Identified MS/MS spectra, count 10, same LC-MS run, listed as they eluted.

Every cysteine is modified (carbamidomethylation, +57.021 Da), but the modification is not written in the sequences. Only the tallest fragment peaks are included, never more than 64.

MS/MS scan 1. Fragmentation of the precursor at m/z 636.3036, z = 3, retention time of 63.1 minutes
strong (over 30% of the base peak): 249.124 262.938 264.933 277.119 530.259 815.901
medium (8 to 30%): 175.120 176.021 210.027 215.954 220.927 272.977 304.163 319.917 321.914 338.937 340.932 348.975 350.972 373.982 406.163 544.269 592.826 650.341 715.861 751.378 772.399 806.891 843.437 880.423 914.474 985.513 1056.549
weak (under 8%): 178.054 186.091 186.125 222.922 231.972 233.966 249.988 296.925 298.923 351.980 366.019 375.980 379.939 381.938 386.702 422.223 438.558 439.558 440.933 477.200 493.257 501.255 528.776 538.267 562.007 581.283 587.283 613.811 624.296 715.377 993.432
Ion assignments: 175.120 (y1+), 304.163 (y2+), 530.259 (y4+), 715.377 (y6+), 772.399 (y7+), 386.702 (y7++), 843.437 (y8+), 422.223 (y8++), 914.474 (y9+), 985.513 (y10+), 493.257 (y10++), 1056.549 (y11+), 528.776 (y11++), 592.826 (y12++), 650.341 (y13++), 715.861 (y14++), 751.378 (y15++), 501.255 (y15+++), 815.901 (y16++), 544.269 (y16+++), 880.423 (y17++), 587.283 (y17+++), 277.119 (b2+), 406.163 (b3+), 477.200 (b4+), 993.432 (b9+), 806.891 (y16-H2O++), 249.124 (a2+), 186.125 (GK internal)
Top hit: FEEAMDKAAAAGGKPEER - confident, 99%
Chemical formula: C80H127N23O29S
Precursor error: -0.1 ppm
Matched intensity: 53%

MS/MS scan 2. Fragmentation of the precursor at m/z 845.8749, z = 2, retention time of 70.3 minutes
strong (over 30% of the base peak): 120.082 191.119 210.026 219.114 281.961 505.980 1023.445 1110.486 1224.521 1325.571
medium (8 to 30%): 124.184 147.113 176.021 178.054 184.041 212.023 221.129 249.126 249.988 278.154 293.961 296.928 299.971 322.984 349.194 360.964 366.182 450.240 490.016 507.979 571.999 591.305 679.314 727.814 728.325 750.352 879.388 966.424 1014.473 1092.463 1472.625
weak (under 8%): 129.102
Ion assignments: 147.113 (y1+), 278.154 (y2+), 349.194 (y3+), 450.240 (y4+), 679.314 (y6+), 750.352 (y7+), 879.388 (y8+), 966.424 (y9+), 1023.445 (y10+), 1110.486 (y11+), 1224.521 (y12+), 1325.571 (y13+), 1472.625 (y14+), 219.114 (b2+), 366.182 (b3+), 129.102 (y1-H2O+), 1092.463 (y11-H2O+), 727.814 (y14-H2O++), 191.119 (a2+), 221.129 (FT-CO internal), 249.126 (FT internal), 120.082 (imm. F)
Top hit: AFFTNSGSEANDTAMK - confident, 99%
Chemical formula: C71H107N19O27S
Precursor error: +2.8 ppm
Matched intensity: 59%

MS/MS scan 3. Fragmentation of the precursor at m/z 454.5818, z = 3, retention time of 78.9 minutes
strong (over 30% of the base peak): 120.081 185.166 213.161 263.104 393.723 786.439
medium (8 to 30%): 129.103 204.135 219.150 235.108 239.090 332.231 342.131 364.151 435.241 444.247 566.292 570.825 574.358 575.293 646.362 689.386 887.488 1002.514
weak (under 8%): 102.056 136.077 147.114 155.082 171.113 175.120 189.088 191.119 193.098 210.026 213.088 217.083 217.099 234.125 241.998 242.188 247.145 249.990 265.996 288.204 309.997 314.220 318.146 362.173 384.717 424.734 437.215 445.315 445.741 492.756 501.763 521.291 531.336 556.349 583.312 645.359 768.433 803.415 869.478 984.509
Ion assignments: 147.114 (y1+), 204.135 (y2+), 332.231 (y3+), 445.315 (y4+), 574.358 (y5+), 689.386 (y6+), 786.439 (y7+), 393.723 (y7++), 887.488 (y8+), 444.247 (y8++), 1002.514 (y9+), 501.763 (y9++), 575.293 (y10++), 213.161 (b2+), 129.103 (y1-H2O+), 314.220 (y3-H2O+), 556.349 (y5-H2O+), 768.433 (y7-H2O+), 384.717 (y7-H2O++), 869.478 (y8-H2O+), 435.241 (y8-H2O++), 984.509 (y9-H2O+), 492.756 (y9-H2O++), 566.292 (y10-H2O++), 185.166 (a2+), 189.088 (DT-CO internal), 213.088 (PD internal), 217.083 (DT internal), 219.150 (VF-CO internal), 235.108 (FD-CO internal), 242.188 (LK internal), 247.145 (VF internal), 263.104 (FD internal), 342.131 (PDE internal), 362.173 (VFD internal), 364.151 (FDT internal), 583.312 (PDELK internal), 102.056 (imm. E), 120.081 (imm. F)
Top hit: IVFDTPDELKGK - confident, 99%
Chemical formula: C62H100N14O20
Precursor error: -0.2 ppm
Matched intensity: 83%

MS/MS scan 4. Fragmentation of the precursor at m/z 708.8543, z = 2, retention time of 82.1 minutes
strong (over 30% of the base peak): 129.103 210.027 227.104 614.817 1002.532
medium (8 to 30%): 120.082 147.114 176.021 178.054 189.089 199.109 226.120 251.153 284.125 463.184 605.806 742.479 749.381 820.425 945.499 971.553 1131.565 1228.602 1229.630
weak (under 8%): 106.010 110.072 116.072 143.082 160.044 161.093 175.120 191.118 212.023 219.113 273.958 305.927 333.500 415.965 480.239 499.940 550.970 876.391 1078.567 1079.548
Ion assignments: 147.114 (y1+), 749.381 (y6+), 945.499 (y8+), 1002.532 (y9+), 1131.565 (y10+), 1228.602 (y11+), 614.817 (y11++), 189.089 (b2+), 129.103 (y1-H2O+), 605.806 (y11-H2O++), 161.093 (a2+), 284.125 (PEG internal)
Top hit: STPEGPVWSSLEK - confident, 99%
Chemical formula: C63H97N15O22
Precursor error: +0.6 ppm
Matched intensity: 45%

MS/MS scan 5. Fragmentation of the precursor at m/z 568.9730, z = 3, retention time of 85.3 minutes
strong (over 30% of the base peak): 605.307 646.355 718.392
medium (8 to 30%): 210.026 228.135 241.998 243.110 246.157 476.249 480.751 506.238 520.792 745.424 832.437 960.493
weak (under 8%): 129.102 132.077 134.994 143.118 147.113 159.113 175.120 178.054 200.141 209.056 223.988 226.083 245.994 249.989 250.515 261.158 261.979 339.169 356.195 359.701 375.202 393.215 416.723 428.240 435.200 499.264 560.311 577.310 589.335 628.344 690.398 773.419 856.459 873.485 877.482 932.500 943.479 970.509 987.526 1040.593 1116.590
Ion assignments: 175.120 (y1+), 246.157 (y2+), 375.202 (y3+), 476.249 (y4+), 589.335 (y5+), 646.355 (y6+), 745.424 (y7+), 873.485 (y8+), 987.526 (y9+), 435.200 (b3+), 506.238 (b4+), 605.307 (b5+), 718.392 (b6+), 359.701 (b6++), 832.437 (b7+), 416.723 (b7++), 960.493 (b8+), 480.751 (b8++), 1116.590 (b10+), 628.344 (y6-H2O+), 856.459 (y8-NH3+), 428.240 (y8-H2O++), 970.509 (y9-NH3+), 577.310 (a5+), 690.398 (a6+), 932.500 (a8+), 200.141 (IN-CO internal), 228.135 (IN internal), 243.110 (NQ internal), 356.195 (INQ internal)
Top hit: RYDAVINQVGITEAR - confident, 99%
Chemical formula: C73H121N23O24
Precursor error: +1.0 ppm
Matched intensity: 77%

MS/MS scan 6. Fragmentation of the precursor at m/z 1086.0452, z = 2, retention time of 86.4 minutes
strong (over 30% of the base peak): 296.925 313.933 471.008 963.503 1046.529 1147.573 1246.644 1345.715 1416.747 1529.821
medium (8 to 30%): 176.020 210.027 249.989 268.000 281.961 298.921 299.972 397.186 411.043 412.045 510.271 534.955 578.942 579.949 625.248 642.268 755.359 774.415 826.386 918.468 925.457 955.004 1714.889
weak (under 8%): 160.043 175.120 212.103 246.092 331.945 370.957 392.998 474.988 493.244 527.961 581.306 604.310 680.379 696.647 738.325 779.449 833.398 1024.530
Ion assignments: 175.120 (y1+), 604.310 (y6+), 774.415 (y8+), 918.468 (y10+), 1046.529 (y12+), 1147.573 (y13+), 1246.644 (y14+), 1345.715 (y15+), 1416.747 (y16+), 1529.821 (y17+), 963.503 (y21++), 246.092 (b2+), 642.268 (b6+), 755.359 (b7+), 826.386 (b8+), 925.457 (b9+), 1024.530 (b10+), 955.004 (y21-NH3++), 625.248 (b6-NH3+), 738.325 (b7-NH3+), 212.103 (NP internal), 397.186 (PNGQ internal), 510.271 (PNGQI internal), 581.306 (PNGQIA internal)
Top hit: MNPNGQIAVVTGAGSGLGEATAR - confident, 99%
Chemical formula: C89H151N29O32S
Precursor error: -1.9 ppm
Matched intensity: 60%

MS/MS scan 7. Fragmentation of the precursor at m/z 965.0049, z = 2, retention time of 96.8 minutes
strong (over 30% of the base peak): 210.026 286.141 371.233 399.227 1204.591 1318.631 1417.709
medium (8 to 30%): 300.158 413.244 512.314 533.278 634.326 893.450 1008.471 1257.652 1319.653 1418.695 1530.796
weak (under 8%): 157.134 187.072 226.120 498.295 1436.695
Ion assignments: 533.278 (y5+), 634.326 (y6+), 893.450 (y9+), 1008.471 (y10+), 1204.591 (y12+), 1318.631 (y13+), 1417.709 (y14+), 1530.796 (y15+), 286.141 (b3+), 399.227 (b4+), 512.314 (b5+), 371.233 (a4+), 187.072 (DA internal), 300.158 (DAI internal), 413.244 (DAII internal)
Top hit: VDAIIVNPVDTSATGPMTK - confident, 99%
Chemical formula: C83H141N21O29S
Precursor error: +1.4 ppm
Matched intensity: 82%

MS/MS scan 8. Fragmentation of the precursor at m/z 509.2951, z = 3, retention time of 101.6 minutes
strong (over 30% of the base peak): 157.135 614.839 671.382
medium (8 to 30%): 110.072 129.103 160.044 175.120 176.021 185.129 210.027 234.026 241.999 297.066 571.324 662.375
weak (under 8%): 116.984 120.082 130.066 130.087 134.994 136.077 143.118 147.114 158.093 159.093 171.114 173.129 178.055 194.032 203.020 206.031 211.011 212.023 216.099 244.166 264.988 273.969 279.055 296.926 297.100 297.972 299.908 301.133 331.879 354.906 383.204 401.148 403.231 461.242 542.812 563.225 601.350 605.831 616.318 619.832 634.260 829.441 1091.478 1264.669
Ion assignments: 175.120 (y1+), 403.231 (y3+), 829.441 (y7+), 542.812 (y9++), 571.324 (y10++), 614.839 (y11++), 671.382 (y12++), 185.129 (b2+), 158.093 (y1-NH3+), 605.831 (y11-H2O++), 662.375 (y12-H2O++), 157.135 (a2+)
Top hit: ALLSGVRPLSELDR - confident, 99%
Chemical formula: C66H116N20O21
Precursor error: +0.7 ppm
Matched intensity: 61%

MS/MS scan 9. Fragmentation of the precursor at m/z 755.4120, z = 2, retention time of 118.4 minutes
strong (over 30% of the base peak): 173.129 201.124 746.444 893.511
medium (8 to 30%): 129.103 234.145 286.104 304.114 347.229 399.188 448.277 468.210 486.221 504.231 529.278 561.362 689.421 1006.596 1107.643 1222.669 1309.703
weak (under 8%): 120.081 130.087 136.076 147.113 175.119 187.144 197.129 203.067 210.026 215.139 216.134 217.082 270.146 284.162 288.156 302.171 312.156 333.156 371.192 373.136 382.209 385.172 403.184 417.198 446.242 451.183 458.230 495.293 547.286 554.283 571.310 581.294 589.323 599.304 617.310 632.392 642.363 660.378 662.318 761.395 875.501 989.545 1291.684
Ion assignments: 147.113 (y1+), 234.145 (y2+), 347.229 (y3+), 448.277 (y4+), 561.362 (y5+), 689.421 (y7+), 746.444 (y8+), 893.511 (y9+), 1006.596 (y10+), 1107.643 (y11+), 1222.669 (y12+), 1309.703 (y13+), 201.124 (b2+), 288.156 (b3+), 403.184 (b4+), 504.231 (b5+), 617.310 (b6+), 129.103 (y1-H2O+), 130.087 (y1-NH3+), 216.134 (y2-H2O+), 875.501 (y9-H2O+), 495.293 (y10-NH3++), 1291.684 (y13-H2O+), 270.146 (b3-H2O+), 385.172 (b4-H2O+), 486.221 (b5-H2O+), 599.304 (b6-H2O+), 173.129 (a2+), 589.323 (a6+), 187.144 (TI-CO internal), 197.129 (TI-H2O internal), 203.067 (SD internal), 215.139 (TI internal), 217.082 (DT internal), 284.162 (TLS-H2O internal), 286.104 (SDT-H2O internal), 302.171 (TLS internal), 304.114 (SDT internal), 333.156 (FGGA internal), 417.198 (LSDT internal), 120.081 (imm. F)
Top hit: SLSDTIFGGALTLSK - confident, 99%
Chemical formula: C67H112N16O23
Precursor error: +0.5 ppm
Matched intensity: 84%

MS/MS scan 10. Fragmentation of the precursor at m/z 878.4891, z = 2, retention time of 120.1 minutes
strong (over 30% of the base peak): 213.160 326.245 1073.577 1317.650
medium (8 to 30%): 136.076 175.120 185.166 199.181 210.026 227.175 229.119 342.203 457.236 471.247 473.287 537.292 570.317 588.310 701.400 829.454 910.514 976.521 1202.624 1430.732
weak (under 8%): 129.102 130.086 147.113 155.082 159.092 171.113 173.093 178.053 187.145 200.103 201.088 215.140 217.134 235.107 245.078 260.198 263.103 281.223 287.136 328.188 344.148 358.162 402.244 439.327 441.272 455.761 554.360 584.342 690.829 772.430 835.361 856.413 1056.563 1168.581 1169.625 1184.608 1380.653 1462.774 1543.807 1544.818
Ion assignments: 175.120 (y1+), 402.244 (y3+), 473.287 (y4+), 588.310 (y5+), 701.400 (y6+), 772.430 (y7+), 829.454 (y8+), 976.521 (y9+), 1073.577 (y10+), 537.292 (y10++), 1202.624 (y11+), 1317.650 (y12+), 1430.732 (y13+), 1543.807 (y14+), 213.160 (b2+), 326.245 (b3+), 439.327 (b4+), 554.360 (b5+), 1056.563 (y10-NH3+), 1184.608 (y11-H2O+), 185.166 (a2+), 199.181 (LL-CO internal), 200.103 (AQ internal), 227.175 (LL internal), 229.119 (LD internal), 245.078 (DE internal), 342.203 (LLD internal), 358.162 (LDE internal), 471.247 (LLDE internal)
Top hit: VLLLDEPFGALDAQVR - confident, 99%
Chemical formula: C80H130N20O24
Precursor error: +4.0 ppm
Matched intensity: 75%

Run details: Proteolytic enzyme: trypsin. Run on Q Exactive.